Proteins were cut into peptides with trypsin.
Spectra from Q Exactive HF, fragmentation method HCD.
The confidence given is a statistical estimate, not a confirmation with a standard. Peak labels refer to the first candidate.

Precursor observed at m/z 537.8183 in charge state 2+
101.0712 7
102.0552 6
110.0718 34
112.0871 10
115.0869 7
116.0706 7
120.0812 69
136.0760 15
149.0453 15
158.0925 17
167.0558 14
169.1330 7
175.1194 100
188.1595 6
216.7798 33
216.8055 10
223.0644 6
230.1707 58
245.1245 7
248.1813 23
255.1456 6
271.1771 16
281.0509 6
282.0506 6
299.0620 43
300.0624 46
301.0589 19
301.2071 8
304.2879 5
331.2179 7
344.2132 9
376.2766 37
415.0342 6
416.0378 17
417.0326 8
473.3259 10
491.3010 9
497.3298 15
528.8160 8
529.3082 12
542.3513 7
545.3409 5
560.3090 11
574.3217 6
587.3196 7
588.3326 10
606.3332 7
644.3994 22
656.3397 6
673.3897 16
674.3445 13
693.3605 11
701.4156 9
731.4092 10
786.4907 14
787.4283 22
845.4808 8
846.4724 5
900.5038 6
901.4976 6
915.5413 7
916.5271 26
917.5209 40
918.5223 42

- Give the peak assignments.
  112.0871 -> imm. R-NH3, 158.0925 -> y1-NH3+, 175.1194 -> y1+, 230.1707 -> cleaved tag, 271.1771 -> y2-NH3+, 344.2132 -> b1+, 528.8160 -> parent-H2O++, 529.3082 -> parent-NH3++, 545.3409 -> y5+, 587.3196 -> b3+, 656.3397 -> b4-H2O+, 674.3445 -> b4+, 731.4092 -> y6+, 787.4283 -> b5+, 900.5038 -> b6+

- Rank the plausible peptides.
  [+229.1629]-NWGSLLR
Assignment confidence: 0.99
Lower-ranked matches: none

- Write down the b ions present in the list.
  b1, b3, b4, b5 and b6.

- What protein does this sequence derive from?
  Microprocessor complex subunit DGCR8 (Dgcr8, A6JSH6), residues 690 to 696.

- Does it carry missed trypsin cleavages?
  None were missed.

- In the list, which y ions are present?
  y1, y5 and y6.